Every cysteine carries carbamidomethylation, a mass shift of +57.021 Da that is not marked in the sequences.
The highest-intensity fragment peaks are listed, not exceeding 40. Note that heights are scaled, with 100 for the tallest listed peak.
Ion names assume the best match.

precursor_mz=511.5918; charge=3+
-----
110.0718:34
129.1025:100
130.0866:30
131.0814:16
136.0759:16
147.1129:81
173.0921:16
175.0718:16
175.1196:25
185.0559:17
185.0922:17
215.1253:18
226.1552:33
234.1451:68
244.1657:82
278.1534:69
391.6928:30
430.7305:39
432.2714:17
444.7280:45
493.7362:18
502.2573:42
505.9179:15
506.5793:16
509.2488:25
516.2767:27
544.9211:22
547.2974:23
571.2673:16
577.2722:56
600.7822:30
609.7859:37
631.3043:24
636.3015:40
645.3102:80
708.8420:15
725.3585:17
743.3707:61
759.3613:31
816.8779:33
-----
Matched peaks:
- y1, 147.1129
- y2, 244.1657
- y6, 516.2767
- y8++, 391.6928
- y10++, 493.7362
- b3, 432.2714
- b4, 547.2974
- b7++, 444.7280
- b8++, 509.2488
- b11++, 609.7859
- y1-H2O, 129.1025
- y1-NH3, 130.0866
- y2-H2O, 226.1552
- b11-H2O++, 600.7822
- b12-H2O++, 636.3015
- precursor-NH3+++, 505.9179
- Imm-H, 110.0718
Possible identities:
  RFKN(+0.98)GFHEGGSAPK - secure, 99%
Modified residues: deamidation on N4; Calculated mass: 1531.7532 Da; Backbone bonds with an ion: 8 of 13; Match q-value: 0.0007; From protein: Ribosomal protein L37 (Esi_0108_0010, D7FHF6); Species: Ectocarpus siliculosus

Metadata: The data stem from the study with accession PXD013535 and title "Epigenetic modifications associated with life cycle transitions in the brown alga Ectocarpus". Taxon: Ectocarpus siliculosus. Sample conditions: strain: Ec32; material: histones from isolated nuclei; extract: acid-extracted histones, SDS-PAGE gel band, protease digest. Peptides were generated by digestion with trypsin. Instrument and fragmentation method: Q Exactive HF-X, HCD.